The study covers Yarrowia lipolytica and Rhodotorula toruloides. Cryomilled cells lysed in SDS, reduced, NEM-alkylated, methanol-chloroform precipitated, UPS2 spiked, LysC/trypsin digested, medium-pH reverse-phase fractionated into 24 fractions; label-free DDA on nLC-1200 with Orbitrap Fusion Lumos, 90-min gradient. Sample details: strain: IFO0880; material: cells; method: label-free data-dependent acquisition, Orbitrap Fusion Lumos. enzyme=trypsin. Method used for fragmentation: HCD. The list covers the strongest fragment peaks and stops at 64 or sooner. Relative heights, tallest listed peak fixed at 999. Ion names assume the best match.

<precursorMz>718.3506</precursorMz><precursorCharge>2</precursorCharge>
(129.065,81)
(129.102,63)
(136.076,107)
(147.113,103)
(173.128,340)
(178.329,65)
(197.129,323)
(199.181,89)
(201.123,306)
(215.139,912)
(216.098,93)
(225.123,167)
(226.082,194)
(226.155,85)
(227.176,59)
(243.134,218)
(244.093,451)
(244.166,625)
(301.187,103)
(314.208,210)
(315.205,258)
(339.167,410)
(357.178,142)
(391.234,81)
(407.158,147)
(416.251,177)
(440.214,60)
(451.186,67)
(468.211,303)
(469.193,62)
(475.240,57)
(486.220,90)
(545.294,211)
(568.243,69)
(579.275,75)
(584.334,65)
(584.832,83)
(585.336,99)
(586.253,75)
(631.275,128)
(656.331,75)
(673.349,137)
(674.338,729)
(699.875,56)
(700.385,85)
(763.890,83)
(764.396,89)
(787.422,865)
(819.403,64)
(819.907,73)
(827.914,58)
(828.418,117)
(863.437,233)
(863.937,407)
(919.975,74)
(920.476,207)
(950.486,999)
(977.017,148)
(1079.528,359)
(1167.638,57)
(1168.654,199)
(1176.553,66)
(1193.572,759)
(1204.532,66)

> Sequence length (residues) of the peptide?
12 residues.

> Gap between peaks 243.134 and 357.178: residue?
Here the gap is 114.044, a match for asparagine (N) with its residue mass of 114.043.

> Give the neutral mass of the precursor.
That works out to 1434.687 Da: (m/z − 1.00728) × 2.

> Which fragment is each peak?
129.102 [y1-H2O], 136.076 [immonium Y], 147.113 [y1], 215.139 [a2], 216.098 [int(NE-CO)], 225.123 [b2-H2O], 226.082 [int(NE-H2O)], 226.155 [y2-H2O], 243.134 [b2], 244.093 [int(NE)], 244.166 [y2], 315.205 [y3], 339.167 [b3-H2O], 357.178 [b3], 407.158 [int(NEY)], 416.251 [y4], 468.211 [b4-H2O], 469.193 [b4-NH3], 486.220 [b4], 545.294 [y5], 631.275 [b5-H2O], 656.331 [y6-H2O], 674.338 [y6], 787.422 [y7], 950.486 [y8], 1079.528 [y9], 1176.553 [y10-NH3], 1193.572 [y10]

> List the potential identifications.
EINEYIEETAPK, 0.99

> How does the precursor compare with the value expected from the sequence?
Computed m/z 718.3512, giving -0.8 ppm error.

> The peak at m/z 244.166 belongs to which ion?
m/z 244.166 = y2; the last 2 residues (PK), charge 1+.

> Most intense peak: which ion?
m/z 950.486 is assigned as y8, that is, the last 8 residues (YIEETAPK), charge 1+.